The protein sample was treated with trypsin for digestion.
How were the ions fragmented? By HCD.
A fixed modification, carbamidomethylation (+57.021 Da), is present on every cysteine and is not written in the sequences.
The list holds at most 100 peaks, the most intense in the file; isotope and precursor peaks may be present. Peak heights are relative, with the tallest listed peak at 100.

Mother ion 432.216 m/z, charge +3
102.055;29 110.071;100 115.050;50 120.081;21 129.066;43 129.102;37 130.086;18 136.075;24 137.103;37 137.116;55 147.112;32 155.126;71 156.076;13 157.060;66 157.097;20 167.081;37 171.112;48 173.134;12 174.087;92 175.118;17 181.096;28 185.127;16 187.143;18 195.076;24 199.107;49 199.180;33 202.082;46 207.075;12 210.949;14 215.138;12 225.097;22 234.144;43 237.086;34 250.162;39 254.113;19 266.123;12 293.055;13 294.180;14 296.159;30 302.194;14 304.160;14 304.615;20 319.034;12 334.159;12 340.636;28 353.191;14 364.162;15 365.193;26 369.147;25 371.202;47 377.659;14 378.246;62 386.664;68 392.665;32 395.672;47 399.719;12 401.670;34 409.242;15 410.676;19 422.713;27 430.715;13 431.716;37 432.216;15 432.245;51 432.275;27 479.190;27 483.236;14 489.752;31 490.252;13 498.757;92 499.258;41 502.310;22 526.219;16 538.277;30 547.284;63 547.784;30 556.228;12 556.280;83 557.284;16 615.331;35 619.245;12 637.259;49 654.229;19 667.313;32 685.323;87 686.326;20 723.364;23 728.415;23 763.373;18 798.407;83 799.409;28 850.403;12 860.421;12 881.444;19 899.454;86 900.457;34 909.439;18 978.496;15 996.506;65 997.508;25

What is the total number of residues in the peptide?
12 residues.

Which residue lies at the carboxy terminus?
K = lysine.

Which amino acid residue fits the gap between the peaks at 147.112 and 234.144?
With a residue mass of 87.032, serine (S) matches the gap of 87.032.

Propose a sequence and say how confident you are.
NSPPTLEGQHSK, very high

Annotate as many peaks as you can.
mz,ion
102.055,immonium E
110.071,immonium H
129.102,y1-H2O
130.086,y1-NH3
147.112,y1
174.087,a2
202.082,b2
234.144,y2
296.159,int PPT
334.159,y6-H2O 2+
353.191,y3-H2O
365.193,y10 3+
371.202,y3
409.242,int PPTL
432.216,precursor 3+
489.752,y9-H2O 2+
490.252,y9-H2O 2+ iso1
498.757,y9 2+
499.258,y9 2+ iso1
547.284,y10 2+
547.784,y10 2+ iso1
556.280,y5
557.284,y5 iso1
667.313,y6-H2O
685.323,y6
686.326,y6 iso1
798.407,y7
799.409,y7 iso1
881.444,y8-H2O
899.454,y8
900.457,y8 iso1
978.496,y9-H2O
996.506,y9
997.508,y9 iso1